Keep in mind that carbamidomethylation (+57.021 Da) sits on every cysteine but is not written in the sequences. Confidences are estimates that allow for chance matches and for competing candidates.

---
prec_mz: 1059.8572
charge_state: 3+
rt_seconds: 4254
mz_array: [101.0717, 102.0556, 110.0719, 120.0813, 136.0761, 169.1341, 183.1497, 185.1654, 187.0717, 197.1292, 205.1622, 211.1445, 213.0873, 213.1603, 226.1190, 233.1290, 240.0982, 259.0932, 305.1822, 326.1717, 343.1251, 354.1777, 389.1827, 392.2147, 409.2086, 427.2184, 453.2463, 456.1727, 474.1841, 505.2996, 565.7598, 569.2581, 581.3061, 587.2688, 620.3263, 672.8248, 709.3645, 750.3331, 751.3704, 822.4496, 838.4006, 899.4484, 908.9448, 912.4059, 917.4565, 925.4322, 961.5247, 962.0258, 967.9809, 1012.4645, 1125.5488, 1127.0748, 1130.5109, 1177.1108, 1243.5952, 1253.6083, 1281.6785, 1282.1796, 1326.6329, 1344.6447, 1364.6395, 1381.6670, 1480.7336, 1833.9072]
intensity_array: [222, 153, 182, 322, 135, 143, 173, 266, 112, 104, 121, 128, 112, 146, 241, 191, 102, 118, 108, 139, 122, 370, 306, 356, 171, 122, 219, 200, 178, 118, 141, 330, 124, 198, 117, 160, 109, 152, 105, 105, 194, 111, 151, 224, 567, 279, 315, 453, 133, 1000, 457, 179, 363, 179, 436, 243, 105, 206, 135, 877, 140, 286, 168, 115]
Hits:
1. FRETCFAFALTPQQVQQISSSMDISGTK | secure, 99%
Molecular formula: C138H217N37O45S2; Mass error: +7.1 ppm; Explained intensity: 61%; Cleavages seen: 16 of 27; Protein: E3 SUMO-protein ligase PIAS1 (PIAS1, O75925); Protein positions: 164-191; Organism: Homo sapiens; Measured neutral mass: 3176.550 Da; Order not fixed by the main ion series: F1-A7, F8-A9, P12-Q14, G26-K28
Peak assignments: immonium Q 101.07; immonium E 102.06; immonium F 120.08; int(PQ) 226.12; y3 305.18; int(PQQ) 354.18; y4 392.21; int(PQQV) 453.25; y5 505.30; b9²⁺ 565.76; int(PQQVQ) 581.31; y6 620.33; b11²⁺ 672.82; int(PQQVQQ) 709.36; y7 751.37; y8 838.40; y17-NH3²⁺ 908.94; b7 912.41; y17²⁺ 917.46; y9 925.43; y18²⁺ 967.98; y10 1012.46; y11 1125.55; b9 1130.51; b10 1243.60; y12 1253.61; b11-H2O 1326.63; b11 1344.64; y13-NH3 1364.64; y13 1381.67; y14 1480.73; y17 1833.91

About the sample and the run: This sample is of Homo sapiens origin. Sample details: strain: U2OS; material: cells; method: Q Exactive HF; fraction: F4. The enzyme used for digestion was trypsin. How were the ions fragmented? By HCD.